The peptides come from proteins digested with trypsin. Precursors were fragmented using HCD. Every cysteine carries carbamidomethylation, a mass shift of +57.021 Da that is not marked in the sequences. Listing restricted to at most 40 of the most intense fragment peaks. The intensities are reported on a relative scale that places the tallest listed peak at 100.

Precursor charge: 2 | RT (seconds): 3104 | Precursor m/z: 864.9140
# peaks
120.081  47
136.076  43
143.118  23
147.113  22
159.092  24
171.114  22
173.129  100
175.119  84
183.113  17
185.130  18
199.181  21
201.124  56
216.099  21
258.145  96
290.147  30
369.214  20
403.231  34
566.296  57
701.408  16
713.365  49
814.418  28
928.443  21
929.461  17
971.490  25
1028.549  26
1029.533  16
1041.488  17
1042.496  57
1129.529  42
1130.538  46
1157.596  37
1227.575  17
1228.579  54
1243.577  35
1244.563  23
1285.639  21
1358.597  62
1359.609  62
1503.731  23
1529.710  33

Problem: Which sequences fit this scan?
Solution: {"SLGLDNSNNTFYLDR": "near certain"}

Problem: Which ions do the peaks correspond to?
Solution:
y1	175.119
y2	290.147
y3	403.231
y4	566.296
y5	713.365
y6	814.418
y8	1042.496
y9	1129.529
y10	1243.577
y11	1358.597
b2	201.124
b3	258.145
b2-H2O	183.113
a2	173.129
internal LG-CO	143.118
internal LG	171.114
internal NT	216.099
imm F	120.081
imm Y	136.076
y9 isotope	1130.538
y11 isotope	1359.609

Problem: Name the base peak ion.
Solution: The annotation at m/z 173.129 is a2, which stands for the first 2 residues (SL), charge 1+, minus CO.